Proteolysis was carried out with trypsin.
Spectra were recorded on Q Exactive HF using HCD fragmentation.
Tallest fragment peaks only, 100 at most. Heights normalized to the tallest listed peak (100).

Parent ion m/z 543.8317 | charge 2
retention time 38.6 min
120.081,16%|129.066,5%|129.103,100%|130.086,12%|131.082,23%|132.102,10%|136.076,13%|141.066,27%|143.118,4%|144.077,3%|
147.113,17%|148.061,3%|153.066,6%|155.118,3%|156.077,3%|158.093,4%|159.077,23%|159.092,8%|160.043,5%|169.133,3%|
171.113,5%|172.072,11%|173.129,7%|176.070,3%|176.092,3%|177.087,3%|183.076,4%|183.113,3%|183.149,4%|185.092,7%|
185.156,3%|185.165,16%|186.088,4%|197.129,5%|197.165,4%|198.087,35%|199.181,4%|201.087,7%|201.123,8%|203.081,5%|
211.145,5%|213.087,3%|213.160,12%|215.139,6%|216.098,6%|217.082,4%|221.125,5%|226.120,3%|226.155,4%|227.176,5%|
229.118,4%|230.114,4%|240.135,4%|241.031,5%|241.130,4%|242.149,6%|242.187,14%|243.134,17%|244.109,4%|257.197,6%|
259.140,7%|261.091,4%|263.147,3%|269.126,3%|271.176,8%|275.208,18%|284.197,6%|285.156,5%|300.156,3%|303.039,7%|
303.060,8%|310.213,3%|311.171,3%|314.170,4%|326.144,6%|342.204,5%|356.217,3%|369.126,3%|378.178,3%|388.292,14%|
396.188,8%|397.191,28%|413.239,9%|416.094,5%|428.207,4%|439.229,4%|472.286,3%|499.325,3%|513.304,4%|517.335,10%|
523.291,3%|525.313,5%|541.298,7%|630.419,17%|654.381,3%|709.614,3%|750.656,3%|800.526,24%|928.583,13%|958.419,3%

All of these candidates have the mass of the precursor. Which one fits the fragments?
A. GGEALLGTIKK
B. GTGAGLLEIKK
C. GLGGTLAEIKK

Answer: B
How many b and y ions does each candidate match? 5 for A, 9 for B and 6 for C.

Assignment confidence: 99%
Fragment annotation: 129.103 [y1-H2O] | 198.087 [b3-H2O] | 141.066 [b2-H2O] | 800.526 [y7] | 159.077 [b2] | 131.082 [a2] | 275.208 [y2] | 147.113 [y1] | 630.419 [y5] | 388.292 [y3] | 928.583 [y9] | 130.086 [y1-NH3] | 517.335 [y4] | 413.239 [internal-GLLE] | 216.098 [b3] | 257.197 [y2-H2O] | 284.197 [internal-GLL] | 326.144 [b5-H2O] | 242.149 [internal-AGL] | 230.114 [internal-TGA] | 439.229 [b6-H2O] | 186.088 [internal-GAG] | 269.126 [b4-H2O] | 499.325 [y4-H2O] | 356.217 [internal-LLE]